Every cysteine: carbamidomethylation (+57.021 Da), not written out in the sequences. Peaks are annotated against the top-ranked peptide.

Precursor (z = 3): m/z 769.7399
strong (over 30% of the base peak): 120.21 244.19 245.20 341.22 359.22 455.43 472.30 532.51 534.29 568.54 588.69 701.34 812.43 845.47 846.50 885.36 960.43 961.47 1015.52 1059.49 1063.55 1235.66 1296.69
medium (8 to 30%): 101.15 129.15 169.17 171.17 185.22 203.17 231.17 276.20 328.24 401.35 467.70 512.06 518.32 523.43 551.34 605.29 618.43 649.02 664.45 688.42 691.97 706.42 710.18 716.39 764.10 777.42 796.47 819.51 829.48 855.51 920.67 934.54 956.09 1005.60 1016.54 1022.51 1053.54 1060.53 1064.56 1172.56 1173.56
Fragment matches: 701.34 [y5], 845.47 [y7], 960.43 [y8], 1059.49 [y9], 1172.56 [y10], 231.17 [b2], 359.22 [b3], 472.30 [b4], 812.43 [b7], 1022.51 [b9], 568.54 [b10²⁺], 796.47 [y14-H2O²⁺], 341.22 [b3-H2O], 551.34 [b5-H2O], 1005.60 [b9-NH3], 203.17 [a2], 764.10 [precursor-H2O³⁺], 846.50 [y7 13C], 961.47 [y8 13C], 1060.53 [y9 13C]
Candidate: MVQIPENPLILVDGSSYLYR (prob. 0.99)
PTMs: none; Chemical formula: C105H167N25O31S; Error: -0.1 ppm; Explained intensity: 37%; Backbone bonds with an ion: 10 of 19; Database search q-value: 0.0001; Precursor neutral mass: 2306.198 Da; Order not fixed by the main ion series: M1-V2, P5-N7, P8-L9, G14-S15, S16-R20

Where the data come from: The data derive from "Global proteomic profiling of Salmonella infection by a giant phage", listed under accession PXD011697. Recorded for this sample: organism: Salmonella enterica serovar Typhimurium; material: cells; medium: M9CA medium with glucose. Proteolytic enzyme: trypsin. Instrument = Orbitrap Fusion Lumos. Fragments were measured at unit resolution, so match them within 0.5 m/z.